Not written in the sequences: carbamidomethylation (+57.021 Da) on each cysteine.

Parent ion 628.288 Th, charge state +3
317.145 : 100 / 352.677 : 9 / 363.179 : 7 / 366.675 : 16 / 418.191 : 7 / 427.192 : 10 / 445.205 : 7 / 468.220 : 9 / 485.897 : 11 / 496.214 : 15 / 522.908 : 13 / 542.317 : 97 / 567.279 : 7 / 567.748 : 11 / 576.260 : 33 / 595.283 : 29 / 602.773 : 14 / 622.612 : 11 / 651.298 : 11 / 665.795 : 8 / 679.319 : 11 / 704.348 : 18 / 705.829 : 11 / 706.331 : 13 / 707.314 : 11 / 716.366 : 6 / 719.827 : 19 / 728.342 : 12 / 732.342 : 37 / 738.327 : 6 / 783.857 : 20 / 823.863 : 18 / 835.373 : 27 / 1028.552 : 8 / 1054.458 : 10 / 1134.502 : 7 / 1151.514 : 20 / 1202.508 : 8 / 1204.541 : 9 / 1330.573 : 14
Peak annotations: 317.15 y3, 363.18 int. PHQ, 366.68 b7++, 427.19 y4-H2O, 445.21 y4, 567.75 y10-NH3++, 576.26 y10++, 595.28 b6, 602.77 b11++, 622.61 parent-NH3+++, 651.30 b12++, 679.32 y6, 704.35 a7, 707.31 int. PPDYPH, 719.83 b13++, 732.34 b7, 783.86 b14++, 823.86 y15++, 1054.46 y9, 1151.51 y10, 1204.54 b11
Assignment: HVTGEAHPPDYPHQPSN
P(correct): 99%
Modified residues: none
Molecular formula: C82H115N25O27
Calculated monoisotopic mass: 1881.8394 Da
Intensity explained: 60%
Backbone bonds with an ion: 8 of 16

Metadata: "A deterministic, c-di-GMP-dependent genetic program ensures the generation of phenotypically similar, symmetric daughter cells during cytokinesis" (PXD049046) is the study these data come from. This sample is of Myxococcus xanthus origin. Sample details: material: cells; treatment: biotin 100 µM and cephalexin 35 µg/ml; time: 4 h; medium: 1% CTT liquid medium; extract: streptavidin enrichment of biotinylated proteins, on-bead tryptic digest. Digestion protease: trypsin. The spectra come from Orbitrap Exploris 480, and fragmentation was by HCD.